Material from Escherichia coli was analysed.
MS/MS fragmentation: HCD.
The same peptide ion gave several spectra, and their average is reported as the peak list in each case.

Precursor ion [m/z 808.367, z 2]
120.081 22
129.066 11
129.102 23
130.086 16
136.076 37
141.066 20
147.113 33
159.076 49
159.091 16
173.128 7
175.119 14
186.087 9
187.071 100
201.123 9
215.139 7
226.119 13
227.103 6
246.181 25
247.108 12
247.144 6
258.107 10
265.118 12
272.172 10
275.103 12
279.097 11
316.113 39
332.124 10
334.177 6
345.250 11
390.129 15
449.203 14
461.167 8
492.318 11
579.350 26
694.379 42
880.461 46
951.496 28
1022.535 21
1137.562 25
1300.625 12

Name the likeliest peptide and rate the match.
GEEYDAAWN[Deamidated]SFVVK, high

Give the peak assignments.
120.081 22 F immonium
129.066 11 n/a
129.102 23 y1-H2O
130.086 16 y1-NH3
136.076 37 Y immonium
141.066 20 n/a
147.113 33 y1
159.076 49 a2
159.091 16 W immonium
173.128 7 n/a
175.119 14 n/a
186.087 9 n/a
187.071 100 b2
201.123 9 n/a
215.139 7 n/a
226.119 13 n/a
227.103 6 n/a
246.181 25 y2
247.108 12 n/a
247.144 6 int FV
258.107 10 int DAA
265.118 12 n/a
272.172 10 n/a
275.103 12 n/a
279.097 11 int YD
316.113 39 b3
332.124 10 n/a
334.177 6 int SFV
345.250 11 y3
390.129 15 n/a
449.203 14 int N[Deamidated]SFV
461.167 8 b4-H2O
492.318 11 y4
579.350 26 y5
694.379 42 y6
880.461 46 y7
951.496 28 y8
1022.535 21 y9
1137.562 25 y10
1300.625 12 y11

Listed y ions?
y1, y2, y3, y4, y5, y6, y7, y8, y9, y10 and y11.

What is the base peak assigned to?
The peak at m/z 187.071 is the ion b2, which here means the first 2 residues (GE), charge 1+.